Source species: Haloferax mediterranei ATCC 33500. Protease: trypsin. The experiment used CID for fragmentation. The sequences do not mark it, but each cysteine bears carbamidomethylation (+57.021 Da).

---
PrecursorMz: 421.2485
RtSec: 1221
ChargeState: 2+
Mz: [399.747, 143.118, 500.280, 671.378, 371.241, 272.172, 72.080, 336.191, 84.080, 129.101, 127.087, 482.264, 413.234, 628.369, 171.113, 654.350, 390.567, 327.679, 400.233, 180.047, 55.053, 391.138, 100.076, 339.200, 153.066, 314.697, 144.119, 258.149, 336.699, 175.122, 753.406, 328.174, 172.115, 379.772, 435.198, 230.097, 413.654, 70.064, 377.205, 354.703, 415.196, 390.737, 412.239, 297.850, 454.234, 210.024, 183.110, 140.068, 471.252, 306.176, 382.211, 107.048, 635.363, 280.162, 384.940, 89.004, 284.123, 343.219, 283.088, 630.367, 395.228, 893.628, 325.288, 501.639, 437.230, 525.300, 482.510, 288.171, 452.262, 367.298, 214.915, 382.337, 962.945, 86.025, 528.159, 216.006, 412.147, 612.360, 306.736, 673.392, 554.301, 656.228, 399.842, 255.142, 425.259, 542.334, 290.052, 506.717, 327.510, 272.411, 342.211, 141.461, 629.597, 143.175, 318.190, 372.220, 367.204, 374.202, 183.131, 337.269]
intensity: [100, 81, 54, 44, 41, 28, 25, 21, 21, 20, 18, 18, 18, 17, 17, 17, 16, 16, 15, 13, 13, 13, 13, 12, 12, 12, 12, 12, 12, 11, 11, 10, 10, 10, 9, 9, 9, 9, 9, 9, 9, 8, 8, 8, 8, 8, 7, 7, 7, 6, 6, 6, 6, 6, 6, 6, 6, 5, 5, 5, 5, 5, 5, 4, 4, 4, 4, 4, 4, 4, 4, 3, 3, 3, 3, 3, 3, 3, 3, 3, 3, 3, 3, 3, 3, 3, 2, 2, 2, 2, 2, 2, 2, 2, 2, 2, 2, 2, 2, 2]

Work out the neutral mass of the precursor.
It is 840.482 Da, since (m/z − 1.00728) × 2 gives that value.

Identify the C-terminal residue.
Arginine [R].

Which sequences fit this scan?
AVK[Carbamyl]EVPR
Probability correct: 90%

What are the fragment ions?
immonium P (70.064) | immonium V (72.080) | a2+ (143.118) | b2+ (171.113) | y1+ (175.122) | y2-NH3+ (255.142) | y2+ (272.172) | y5-NH3++ (327.679) | y5++ (336.191) | b3+ (342.211) | y3+ (371.241) | p-H2O++ (412.239) | b4-NH3+ (454.234) | b4+ (471.252) | y4-H2O+ (482.264) | y4+ (500.280) | y5-NH3+ (654.350) | y5+ (671.378)